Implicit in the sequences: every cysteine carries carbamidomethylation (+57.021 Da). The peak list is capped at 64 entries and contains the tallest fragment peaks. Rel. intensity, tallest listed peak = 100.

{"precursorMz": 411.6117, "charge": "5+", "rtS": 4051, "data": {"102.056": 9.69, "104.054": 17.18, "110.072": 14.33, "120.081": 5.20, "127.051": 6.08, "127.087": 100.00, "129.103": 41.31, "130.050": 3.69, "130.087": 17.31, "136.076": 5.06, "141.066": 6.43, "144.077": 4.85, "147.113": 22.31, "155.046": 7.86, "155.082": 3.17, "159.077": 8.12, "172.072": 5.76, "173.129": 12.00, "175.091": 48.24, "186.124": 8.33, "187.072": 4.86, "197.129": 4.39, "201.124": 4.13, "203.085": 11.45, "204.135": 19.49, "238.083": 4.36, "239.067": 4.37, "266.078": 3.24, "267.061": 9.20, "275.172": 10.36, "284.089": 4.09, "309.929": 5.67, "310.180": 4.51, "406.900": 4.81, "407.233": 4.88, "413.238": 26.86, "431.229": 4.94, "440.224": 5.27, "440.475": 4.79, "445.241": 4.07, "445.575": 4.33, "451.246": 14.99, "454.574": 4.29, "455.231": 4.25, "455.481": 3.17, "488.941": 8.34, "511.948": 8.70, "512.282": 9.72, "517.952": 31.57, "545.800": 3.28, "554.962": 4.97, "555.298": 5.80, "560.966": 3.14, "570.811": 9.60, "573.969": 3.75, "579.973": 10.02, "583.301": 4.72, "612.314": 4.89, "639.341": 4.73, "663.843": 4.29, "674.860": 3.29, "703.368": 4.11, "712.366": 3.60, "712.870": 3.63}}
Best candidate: AMNGESLDGRQIRVDHAGK (99%)
Molecular formula: C83H140N30O29S | Error: +4.8 ppm | Matched intensity: 44% | Backbone bonds with an ion: 9 of 18 | Protein match: RNA-binding protein 3 (RBM3, P98179) | Protein positions: 66-84 | Neutral mass: 2053.022 Da
Fragment ions: 147.11 [y1], 204.14 [y2], 275.17 [y3], 451.25 [y12³⁺], 488.94 [y13³⁺], 517.95 [y14³⁺], 560.97 [y15³⁺], 579.97 [y16³⁺], 203.09 [b2], 129.10 [y1-H2O], 130.09 [y1-NH3], 186.12 [y2-H2O], 175.09 [a2], 102.06 [Imm-E], 104.05 [Imm-M], 110.07 [Imm-H]

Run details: Sample from Homo sapiens. The sample: material: colorectal tissue, microdissected cells (FFPE); clinical group: cancer. The digestion used trypsin. The experiment used HCD for fragmentation.